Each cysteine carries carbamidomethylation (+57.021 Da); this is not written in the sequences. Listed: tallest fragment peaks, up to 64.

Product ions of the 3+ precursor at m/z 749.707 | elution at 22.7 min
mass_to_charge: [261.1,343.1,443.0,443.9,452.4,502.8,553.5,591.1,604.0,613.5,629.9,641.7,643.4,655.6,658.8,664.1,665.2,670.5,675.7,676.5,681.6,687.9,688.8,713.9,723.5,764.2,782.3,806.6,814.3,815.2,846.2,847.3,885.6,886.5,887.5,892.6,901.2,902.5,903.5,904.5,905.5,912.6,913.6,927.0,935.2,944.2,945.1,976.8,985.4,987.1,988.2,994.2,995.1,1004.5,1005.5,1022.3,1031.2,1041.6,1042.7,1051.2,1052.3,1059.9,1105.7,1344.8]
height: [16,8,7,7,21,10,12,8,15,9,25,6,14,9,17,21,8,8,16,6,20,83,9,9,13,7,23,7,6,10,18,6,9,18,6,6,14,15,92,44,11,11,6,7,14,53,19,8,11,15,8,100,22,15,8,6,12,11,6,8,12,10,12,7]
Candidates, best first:
* ADSSPVKAGVETTTPSKQSN[Deamidated]NK, probability 0.85
* ADSSPVKAGVETTTPSKQ[Deamidated]SNNK, probability 0.05
* ADSSPVKAGVETTTPSKQSNN[Deamidated]K, probability 0.05
Positional isomers that this scan does not fully resolve.
Chemical formula: C92H155N27O38
Calculated monoisotopic mass: 2246.1026 Da
Explained intensity: 64%
Precursor neutral mass: 2246.099 Da
Order not fixed by the main ion series: A1-D2, P5-V6, A8-V10, S16-K17, Q18-N20
Fragment ions under the best match: y2 at 261.1, b4-H2O or b7^2 at 343.1, y8^2 at 452.4, y9^2 at 502.8, y5 at 591.1, y11^2 at 604.0, b13-H2O^2 at 613.5, y18^3 at 629.9, y19^3 at 658.8, y20^3 at 687.9, y15^2 at 782.3, y7 at 806.6, y16^2 at 846.2, y8-NH3 or y17-H2O^2 at 886.5, y8 at 903.5, y8+i at 904.5, b10 at 912.6, b10+i at 913.6, y18-H2O^2 at 935.2, y18^2 at 944.2, b20^2 at 994.2, y9 at 1004.5, y9+i at 1005.5, y20^2 at 1031.2, b11 at 1041.6, b11+i at 1042.7, b21^2 at 1051.2, y10 at 1105.7, b14 at 1344.8

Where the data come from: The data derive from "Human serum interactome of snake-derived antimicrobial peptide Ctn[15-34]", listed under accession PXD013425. Sample organism: Homo sapiens. The proteins underwent trypsin digestion. For these measurements the instrument was LTQ Orbitrap Velos and fragmentation was done by CID. Fragments were measured at unit resolution, so match them within 0.5 m/z.